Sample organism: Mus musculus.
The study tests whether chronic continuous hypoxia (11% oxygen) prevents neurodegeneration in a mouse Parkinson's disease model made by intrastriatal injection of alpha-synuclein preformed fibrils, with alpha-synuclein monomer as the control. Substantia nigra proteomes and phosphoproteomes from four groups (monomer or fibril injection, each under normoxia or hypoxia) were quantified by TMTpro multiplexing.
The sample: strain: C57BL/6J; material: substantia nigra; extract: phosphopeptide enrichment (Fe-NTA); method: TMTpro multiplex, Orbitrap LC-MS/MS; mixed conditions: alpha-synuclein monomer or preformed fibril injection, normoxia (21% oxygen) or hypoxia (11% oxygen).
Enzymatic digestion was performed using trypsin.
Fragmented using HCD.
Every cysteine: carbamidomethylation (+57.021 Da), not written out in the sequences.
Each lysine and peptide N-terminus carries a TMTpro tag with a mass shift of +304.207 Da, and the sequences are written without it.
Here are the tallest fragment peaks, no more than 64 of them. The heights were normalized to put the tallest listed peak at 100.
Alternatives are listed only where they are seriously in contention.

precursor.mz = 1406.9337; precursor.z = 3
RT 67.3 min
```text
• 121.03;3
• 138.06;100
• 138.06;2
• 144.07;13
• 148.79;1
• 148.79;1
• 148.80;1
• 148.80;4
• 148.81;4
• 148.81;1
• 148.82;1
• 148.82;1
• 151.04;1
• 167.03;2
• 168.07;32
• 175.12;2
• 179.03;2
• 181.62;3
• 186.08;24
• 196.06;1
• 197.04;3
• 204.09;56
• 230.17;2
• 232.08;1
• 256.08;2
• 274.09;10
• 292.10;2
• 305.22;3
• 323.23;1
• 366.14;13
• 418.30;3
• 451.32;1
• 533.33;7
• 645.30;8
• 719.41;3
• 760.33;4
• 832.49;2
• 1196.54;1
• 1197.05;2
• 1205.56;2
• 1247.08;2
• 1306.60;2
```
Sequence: unassigned
Precursor neutral mass: 4217.779 Da